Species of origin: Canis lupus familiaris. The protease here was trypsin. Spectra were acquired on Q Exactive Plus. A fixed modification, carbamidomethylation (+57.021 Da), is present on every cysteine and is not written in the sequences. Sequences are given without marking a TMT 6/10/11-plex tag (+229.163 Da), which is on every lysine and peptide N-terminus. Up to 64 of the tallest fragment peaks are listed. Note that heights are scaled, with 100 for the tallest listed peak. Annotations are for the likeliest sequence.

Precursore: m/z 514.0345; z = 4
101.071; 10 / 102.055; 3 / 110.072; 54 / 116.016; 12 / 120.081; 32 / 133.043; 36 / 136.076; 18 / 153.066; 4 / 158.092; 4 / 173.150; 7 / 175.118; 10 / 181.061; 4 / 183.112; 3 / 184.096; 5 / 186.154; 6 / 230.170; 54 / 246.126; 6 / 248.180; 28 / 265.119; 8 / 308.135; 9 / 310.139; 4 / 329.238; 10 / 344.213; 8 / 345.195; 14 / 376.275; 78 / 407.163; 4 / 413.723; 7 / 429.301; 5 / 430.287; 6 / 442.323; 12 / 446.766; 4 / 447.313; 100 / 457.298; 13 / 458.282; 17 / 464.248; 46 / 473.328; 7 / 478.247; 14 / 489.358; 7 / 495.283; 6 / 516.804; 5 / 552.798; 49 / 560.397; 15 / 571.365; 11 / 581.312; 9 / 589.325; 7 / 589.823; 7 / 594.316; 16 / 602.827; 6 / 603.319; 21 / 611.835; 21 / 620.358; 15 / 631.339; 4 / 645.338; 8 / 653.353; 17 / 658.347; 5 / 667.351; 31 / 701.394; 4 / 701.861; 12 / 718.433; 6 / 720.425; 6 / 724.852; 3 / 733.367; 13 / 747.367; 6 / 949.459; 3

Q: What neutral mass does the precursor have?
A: Neutral mass = 4 × (m/z − 1.00728) = 2052.109 Da.

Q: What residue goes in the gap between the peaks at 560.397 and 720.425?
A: The gap amounts to 160.028; the matching residue is cysteine (C) with carbamidomethylation at residue mass 160.031.

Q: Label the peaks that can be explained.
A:
376.275 y1 +K
447.313 y2 +A
560.397 y3 +L
720.425 y4 +C
345.195 b1 +D
458.282 b2 +L
571.365 b3 +L
718.433 b4 +F
495.283 b6++ +RD
552.798 b7++ +D
603.319 b8++ +T
667.351 b9++ +Q
747.367 b10++ +C
429.301 y2-H2O
733.367 y10-NH3++
594.316 b8-H2O++
658.347 b9-H2O++
430.287 a2
101.071 imm. Q
120.081 imm. F
133.043 imm. C(cam)
230.170 intact tag

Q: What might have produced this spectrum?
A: DLLFRDDTQCLAK
Est. probability: 99%
Next best: none found

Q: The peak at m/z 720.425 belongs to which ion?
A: m/z 720.425 = y4; the last 4 residues (CLAK), charge 1+.

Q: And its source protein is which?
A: Serotransferrin (INHCA, A0A8C0TKF4), residues 705 to 717 (shared; other genes: 1).